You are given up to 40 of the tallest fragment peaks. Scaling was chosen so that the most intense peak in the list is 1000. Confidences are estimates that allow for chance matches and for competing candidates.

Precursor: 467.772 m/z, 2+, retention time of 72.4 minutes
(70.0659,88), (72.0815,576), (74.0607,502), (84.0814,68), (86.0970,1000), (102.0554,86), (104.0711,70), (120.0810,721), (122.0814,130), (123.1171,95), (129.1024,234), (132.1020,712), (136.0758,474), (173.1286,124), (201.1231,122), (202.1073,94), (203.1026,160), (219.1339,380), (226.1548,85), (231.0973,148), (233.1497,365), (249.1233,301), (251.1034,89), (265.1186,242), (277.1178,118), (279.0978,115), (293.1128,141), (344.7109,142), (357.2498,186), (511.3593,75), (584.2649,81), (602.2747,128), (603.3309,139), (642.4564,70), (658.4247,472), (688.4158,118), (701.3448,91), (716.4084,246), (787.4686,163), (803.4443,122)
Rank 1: FEARVISL (confidence 0.99)
Modified residues: none
Molecular formula: C43H71N11O12
Calculated monoisotopic mass: 933.5284 Da
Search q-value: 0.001
From protein: Tyrosine-protein kinase BAZ1B (BAZ1B, Q9UIG0)
Protein positions: 1080-1087
Measured neutral mass: 933.529 Da
Residues whose order the peaks leave open: A3-V5
Ions assigned:
mz,ion
72.0815,V immonium
86.0970,L/I immonium
102.0554,E immonium
120.0810,F immonium
132.1020,y(1)
201.1231,y(2)-H2O
219.1339,y(2)
249.1233,a(2)
277.1178,b(2)
603.3309,b(5)
658.4247,y(6)
688.4158,a(6)
716.4084,b(6)
787.4686,y(7)
803.4443,b(7)

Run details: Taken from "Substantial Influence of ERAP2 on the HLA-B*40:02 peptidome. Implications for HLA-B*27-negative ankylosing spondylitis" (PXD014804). Sample organism: Homo sapiens. Sample conditions: strain: HMy2.C1R transfected with HLA-B*40:02; material: B lymphoblastoid cells; extract: HLA class I-bound peptides (W6/32 immunoaffinity, acid elution). No protease digestion was performed before the peptides were measured. MS2 spectra: HCD, acquired on Q Exactive.